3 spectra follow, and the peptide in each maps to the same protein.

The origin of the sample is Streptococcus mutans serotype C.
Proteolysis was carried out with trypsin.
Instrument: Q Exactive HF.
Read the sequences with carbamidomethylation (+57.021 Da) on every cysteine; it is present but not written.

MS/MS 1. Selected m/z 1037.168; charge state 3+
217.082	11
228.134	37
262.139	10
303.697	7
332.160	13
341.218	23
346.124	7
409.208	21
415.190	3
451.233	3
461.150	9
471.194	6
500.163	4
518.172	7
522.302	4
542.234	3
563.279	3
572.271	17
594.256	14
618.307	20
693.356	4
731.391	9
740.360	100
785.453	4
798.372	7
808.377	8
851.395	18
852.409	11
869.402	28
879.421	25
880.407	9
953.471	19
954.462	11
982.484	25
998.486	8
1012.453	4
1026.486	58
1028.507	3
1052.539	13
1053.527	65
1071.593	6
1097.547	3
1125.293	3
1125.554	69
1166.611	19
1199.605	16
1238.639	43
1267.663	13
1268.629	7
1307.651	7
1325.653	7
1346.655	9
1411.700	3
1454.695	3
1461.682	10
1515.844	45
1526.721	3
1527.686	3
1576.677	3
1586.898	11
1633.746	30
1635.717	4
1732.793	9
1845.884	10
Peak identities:
  262.139 y2 +DK
  409.208 y3 +F
  572.271 y4 +Y
  740.360 y6 +PA
  869.402 y7 +E
  982.484 y8 +L
  1053.527 y9 +A
  1166.611 y10 +I
  1267.663 y11 +T
  1411.700 y13 +GS
  1526.721 y14 +D
  693.356 b6
  808.377 b7 +D
  879.421 b8 +A
  1026.486 b9 +F
  1125.554 b10 +V
  563.279 b10^2
  1238.639 b11 +I
  1325.653 b12 +S
  1454.695 b13 +E
  851.395 y7-H2O
  1307.651 b12-H2O
  998.486 a9
  217.082 int SE
  332.160 int PAY
  346.124 int SEE
  461.150 int SEED
  594.256 int PAYFD
Putative peptide: IDVLHDDAFVISEEDGSTIALEPAYFDK, secure, 99%

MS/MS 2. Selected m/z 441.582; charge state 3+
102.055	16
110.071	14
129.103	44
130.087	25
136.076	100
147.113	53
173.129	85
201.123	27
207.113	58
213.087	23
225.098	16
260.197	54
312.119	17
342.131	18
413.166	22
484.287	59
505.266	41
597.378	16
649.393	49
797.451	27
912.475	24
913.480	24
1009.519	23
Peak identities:
  147.113 y1 +K
  260.197 y2 +L
  484.287 y4 +SH
  597.378 y5 +I
  797.451 y7 +EA
  912.475 y8 +D
  1009.519 y9 +P
  505.266 y9^2
  201.123 b2 +LS
  129.103 y1-H2O
  130.087 y1-NH3
  173.129 a2
  213.087 int PD
  225.098 int SH
  342.131 int PDE
  413.166 int PDEA
  102.055 Imm-E
  110.071 Imm-H
  913.480 y8+i
Putative peptide: LSLPDEAISHLK, secure, 99%

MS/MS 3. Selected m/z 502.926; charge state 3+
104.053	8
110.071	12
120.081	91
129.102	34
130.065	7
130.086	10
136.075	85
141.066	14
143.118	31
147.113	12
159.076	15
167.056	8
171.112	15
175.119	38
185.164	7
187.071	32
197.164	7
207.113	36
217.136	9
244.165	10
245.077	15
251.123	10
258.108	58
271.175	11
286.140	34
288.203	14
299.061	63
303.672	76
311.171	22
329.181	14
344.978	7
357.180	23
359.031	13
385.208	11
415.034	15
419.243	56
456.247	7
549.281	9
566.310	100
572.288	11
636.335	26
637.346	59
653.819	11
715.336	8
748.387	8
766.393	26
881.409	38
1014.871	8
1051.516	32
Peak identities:
  175.119 y1 +R
  288.203 y2 +L
  419.243 y3 +M
  566.310 y4 +F
  637.346 y5 +A
  766.393 y6 +E
  881.409 y7 +D
  1051.516 y9 +GL
  187.071 b2 +AD
  258.108 b3 +A
  357.180 b4 +V
  456.247 b5 +V
  271.175 y2-NH3
  549.281 y4-NH3
  748.387 y6-H2O
  159.076 a2
  329.181 a4
  143.118 int AV-CO
  171.112 int AV
  245.077 int DE
  286.140 int DAV
  385.208 int DAVV
  104.053 Imm-M
  120.081 Imm-F
Putative peptide: ADAVVGLDEAFMLR, secure, 99%

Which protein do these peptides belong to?
phosphoenolpyruvate carboxykinase (ATP) (IGS65_001645, A0AAX1K3W5).

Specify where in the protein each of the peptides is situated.
ADAVVGLDEAFMLR (123-136), IDVLHDDAFVISEEDGSTIALEPAYFDK (277-304), LSLPDEAISHLK (528-539).

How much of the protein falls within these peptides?
10% coverage, from 54 of 546 residues.